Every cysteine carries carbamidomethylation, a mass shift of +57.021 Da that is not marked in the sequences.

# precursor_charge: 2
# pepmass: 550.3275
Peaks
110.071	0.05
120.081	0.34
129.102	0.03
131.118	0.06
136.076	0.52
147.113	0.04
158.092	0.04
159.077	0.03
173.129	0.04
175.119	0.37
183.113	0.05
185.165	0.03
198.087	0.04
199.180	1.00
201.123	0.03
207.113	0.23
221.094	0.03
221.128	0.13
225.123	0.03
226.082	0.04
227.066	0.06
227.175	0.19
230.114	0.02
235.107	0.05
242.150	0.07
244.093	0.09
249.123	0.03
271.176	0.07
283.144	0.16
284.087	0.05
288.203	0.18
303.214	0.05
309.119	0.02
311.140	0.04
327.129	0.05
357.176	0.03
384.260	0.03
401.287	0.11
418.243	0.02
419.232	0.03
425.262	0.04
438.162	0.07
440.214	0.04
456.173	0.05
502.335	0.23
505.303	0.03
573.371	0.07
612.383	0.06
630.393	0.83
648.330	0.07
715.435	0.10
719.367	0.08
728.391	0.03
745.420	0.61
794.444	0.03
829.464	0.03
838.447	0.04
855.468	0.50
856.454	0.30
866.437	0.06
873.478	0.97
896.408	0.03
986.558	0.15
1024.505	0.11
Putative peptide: IIQDGATLLR - very high, 99%
Modified residues: none; Monoisotopic mass: 1098.6397 Da; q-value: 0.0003; Neutral mass: 1098.640 Da; Residues the ladder does not order: none
Peak identities:
y1-NH3: 158.092
y1: 175.119
a2: 199.180
b2: 227.175
internal GAT: 230.114
internal IQ: 242.150
internal QD: 244.093
y2-NH3: 271.176
y2: 288.203
internal IQD: 357.176
y3-NH3: 384.260
y3: 401.287
y4: 502.335
y5: 573.371
y6-H2O: 612.383
y6: 630.393
y7-NH3: 728.391
y7: 745.420
b8-H2O: 794.444
y8-H2O: 855.468
y8-NH3: 856.454
y8: 873.478
y9: 986.558

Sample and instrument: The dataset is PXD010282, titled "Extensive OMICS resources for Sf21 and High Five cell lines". Species listed for the study: Spodoptera frugiperda and Trichoplusia ni. Conditions of this sample: strain: Sf21; material: cells; extract: tryptic peptides, high pH reversed-phase prefractionated; method: MaxQuant Andromeda peak list, HCD FTMS. Protease: trypsin. Multiply charged fragments may be listed at their singly charged m/z, since the data were charge-deconvoluted.